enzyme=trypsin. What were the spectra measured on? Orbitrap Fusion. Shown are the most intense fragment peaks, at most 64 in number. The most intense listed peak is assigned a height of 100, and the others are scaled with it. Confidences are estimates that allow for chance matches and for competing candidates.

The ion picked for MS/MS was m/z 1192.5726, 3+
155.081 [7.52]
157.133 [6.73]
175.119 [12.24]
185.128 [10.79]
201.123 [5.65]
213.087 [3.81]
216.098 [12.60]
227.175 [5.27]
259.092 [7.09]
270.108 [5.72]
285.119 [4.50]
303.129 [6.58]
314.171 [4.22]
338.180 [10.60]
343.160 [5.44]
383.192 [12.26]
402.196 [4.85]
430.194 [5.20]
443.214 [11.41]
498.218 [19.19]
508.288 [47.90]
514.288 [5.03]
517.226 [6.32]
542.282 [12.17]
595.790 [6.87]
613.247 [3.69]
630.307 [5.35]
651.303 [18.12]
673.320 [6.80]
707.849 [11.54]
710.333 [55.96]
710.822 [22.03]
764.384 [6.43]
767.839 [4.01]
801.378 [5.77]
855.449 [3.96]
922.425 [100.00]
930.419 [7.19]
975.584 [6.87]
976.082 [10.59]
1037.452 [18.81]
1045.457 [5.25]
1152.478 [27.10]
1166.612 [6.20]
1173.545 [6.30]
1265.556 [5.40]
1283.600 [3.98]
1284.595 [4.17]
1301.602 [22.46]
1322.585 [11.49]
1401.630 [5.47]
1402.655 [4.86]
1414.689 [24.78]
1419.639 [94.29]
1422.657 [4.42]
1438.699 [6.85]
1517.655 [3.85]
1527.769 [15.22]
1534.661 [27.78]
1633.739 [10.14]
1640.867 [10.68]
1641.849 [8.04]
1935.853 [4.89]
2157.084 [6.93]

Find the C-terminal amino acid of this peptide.
Arginine [R].

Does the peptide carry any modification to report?
Modifications to report: none.

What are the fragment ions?
155.08: int. PG
157.13: a2
175.12: y1
185.13: b2
201.12: int. LS
213.09: int. DP
216.10: int. SQ
227.18: int. IL
259.09: int. EE
270.11: int. DPG
285.12: int. SSQ-H2O
303.13: int. SSQ
314.17: b3
338.18: y2
343.16: int. QVD
383.19: int. DPGI
402.20: int. SSQV
430.19: int. SQVD
443.21: b4
498.22: int. PGIDD
508.29: y4
514.29: a5
542.28: b5
651.30: b11(2+)
673.32: b6
707.85: b12(2+)
764.38: b13(2+)
767.84: y14(2+)
801.38: b7
855.45: b15-H2O(2+)
922.43: y8
930.42: b8
1037.45: y9
1045.46: b9
1152.48: y10
1173.55: b10
1265.56: y11
1283.60: b11-H2O
1284.60: b11-H2O iso1
1301.60: b11
1322.59: y12
1401.63: y13-H2O
1414.69: b12
1419.64: y13
1517.66: y14-NH3
1527.77: b13
1534.66: y14
1633.74: y15
1640.87: b14
1935.85: y18
2157.08: b19

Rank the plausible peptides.
  ALEEVMQEDKQILLSSQVDPGIDDPDSDGIYR (high, 99%)

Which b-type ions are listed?
b2, b3, b4, b5, b6, b7, b8, b9, b10, b11, b12, b13, b14 and b19.